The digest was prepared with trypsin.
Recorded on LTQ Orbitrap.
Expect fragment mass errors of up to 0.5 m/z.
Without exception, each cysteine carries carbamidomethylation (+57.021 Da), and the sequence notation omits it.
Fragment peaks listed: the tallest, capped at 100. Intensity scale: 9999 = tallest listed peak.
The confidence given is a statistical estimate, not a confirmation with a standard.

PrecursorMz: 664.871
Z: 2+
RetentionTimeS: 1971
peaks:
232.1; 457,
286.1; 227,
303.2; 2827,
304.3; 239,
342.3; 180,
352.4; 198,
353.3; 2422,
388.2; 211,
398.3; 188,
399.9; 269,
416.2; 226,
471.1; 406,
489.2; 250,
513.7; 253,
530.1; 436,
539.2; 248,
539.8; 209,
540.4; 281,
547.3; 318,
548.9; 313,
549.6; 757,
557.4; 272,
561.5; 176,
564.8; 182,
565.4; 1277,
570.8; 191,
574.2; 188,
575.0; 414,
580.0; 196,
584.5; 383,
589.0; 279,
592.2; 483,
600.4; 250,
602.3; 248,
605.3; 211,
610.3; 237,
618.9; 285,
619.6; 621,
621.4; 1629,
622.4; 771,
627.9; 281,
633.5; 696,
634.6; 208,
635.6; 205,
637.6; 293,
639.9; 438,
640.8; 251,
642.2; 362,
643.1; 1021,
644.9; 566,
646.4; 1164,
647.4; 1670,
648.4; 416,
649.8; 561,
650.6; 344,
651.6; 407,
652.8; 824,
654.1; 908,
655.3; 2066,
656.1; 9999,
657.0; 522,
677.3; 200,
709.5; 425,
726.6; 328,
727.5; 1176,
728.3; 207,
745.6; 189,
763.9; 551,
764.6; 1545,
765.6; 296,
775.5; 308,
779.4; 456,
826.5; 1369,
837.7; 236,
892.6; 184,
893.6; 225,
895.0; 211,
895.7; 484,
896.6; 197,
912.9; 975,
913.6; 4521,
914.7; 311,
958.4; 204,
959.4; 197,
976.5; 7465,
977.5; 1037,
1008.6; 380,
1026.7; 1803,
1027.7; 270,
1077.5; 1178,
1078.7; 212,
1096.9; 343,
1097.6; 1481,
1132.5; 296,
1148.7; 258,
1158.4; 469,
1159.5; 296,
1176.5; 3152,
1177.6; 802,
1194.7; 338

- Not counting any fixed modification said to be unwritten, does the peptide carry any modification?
  Yes. On the peptide: a heavy SILAC label on R7 and a heavy SILAC label on K12.

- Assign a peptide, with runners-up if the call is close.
  1. CAALSVR[+6.0201]PDTVK[+6.0201] (prob. 99%)

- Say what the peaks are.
  232.1 b2, 303.2 b3, 353.3 y3, 388.2 a4, 398.3 b4-H2O, 416.2 b4, 565.4 y5, 602.3 b6, 656.1 prec-H2O++, 709.5 y6-H2O, 727.5 y6, 764.6 b7, 765.6 b7 iso1, 826.5 y7, 895.7 y8-H2O, 913.6 y8, 914.7 y8 iso1, 976.5 b9, 977.5 b9 iso1, 1008.6 y9-H2O, 1026.7 y9, 1027.7 y9 iso1, 1077.5 b10, 1078.7 b10 iso1, 1097.6 y10, 1148.7 a11, 1176.5 b11, 1177.6 b11 iso1